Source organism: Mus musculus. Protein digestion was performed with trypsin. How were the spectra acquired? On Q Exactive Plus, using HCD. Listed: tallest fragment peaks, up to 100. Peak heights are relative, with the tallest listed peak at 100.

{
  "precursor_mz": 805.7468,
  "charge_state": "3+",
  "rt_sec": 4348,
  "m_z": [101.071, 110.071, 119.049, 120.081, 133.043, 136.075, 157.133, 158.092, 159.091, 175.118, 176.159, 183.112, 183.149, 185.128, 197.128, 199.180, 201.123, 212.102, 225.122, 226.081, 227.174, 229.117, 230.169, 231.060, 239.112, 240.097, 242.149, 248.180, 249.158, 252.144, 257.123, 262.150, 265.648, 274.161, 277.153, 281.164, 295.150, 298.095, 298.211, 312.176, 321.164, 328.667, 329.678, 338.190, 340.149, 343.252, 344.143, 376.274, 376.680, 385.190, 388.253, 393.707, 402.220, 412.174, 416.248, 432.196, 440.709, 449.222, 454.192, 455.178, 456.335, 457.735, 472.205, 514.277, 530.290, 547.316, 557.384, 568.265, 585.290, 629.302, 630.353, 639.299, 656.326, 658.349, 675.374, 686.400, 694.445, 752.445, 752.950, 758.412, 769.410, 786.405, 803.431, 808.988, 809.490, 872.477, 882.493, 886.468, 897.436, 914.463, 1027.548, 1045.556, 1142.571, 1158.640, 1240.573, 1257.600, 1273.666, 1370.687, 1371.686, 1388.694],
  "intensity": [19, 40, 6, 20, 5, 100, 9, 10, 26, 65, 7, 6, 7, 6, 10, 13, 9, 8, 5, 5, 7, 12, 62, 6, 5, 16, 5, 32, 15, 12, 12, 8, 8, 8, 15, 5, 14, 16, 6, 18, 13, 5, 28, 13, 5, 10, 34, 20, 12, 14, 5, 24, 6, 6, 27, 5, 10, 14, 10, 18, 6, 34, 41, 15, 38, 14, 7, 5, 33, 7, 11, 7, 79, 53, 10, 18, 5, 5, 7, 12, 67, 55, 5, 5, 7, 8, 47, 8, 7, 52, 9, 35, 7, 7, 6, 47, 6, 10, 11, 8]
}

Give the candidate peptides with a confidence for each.
[TMT6plex]-WNQQQLDDLYLIAIC[Carbamidomethyl]HR (high)

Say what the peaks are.
y1 175.118; y2 312.176; y3 472.205; y4 585.290; y5 656.326; y5++ 328.667; y6 769.410; y7 882.493; y8 1045.556; y9 1158.640; y10 1273.666; y11 1388.694; b1 416.248; b2 530.290; b3 658.349; b4 786.405; b5 914.463; b6 1027.548; b7 1142.571; b8 1257.600; b9 1370.687; y1-NH3 158.092; y2-NH3 295.150; y3-NH3 455.178; y4-NH3 568.265; y5-NH3 639.299; b5-NH3 897.436; b8-NH3 1240.573; a1 388.253; a3 630.353; a4 758.412; a5 886.468; int. IA-CO 157.133; int. IA 185.128; int. LI-CO 199.180; int. LD-CO 201.123; int. LI 227.174; int. LD 229.117; int. DD 231.060; int. QL 242.149; int. LY-CO 249.158; int. QQ 257.123; int. LY 277.153; int. C[Carbamidomethyl]H 298.095; int. LIA 298.211; int. LDD 344.143; imm. Q 101.071; imm. H 110.071; imm. C(cam) 133.043; imm. Y 136.075; imm. W 159.091; cleaved tag 230.169; b9 M+1 1371.686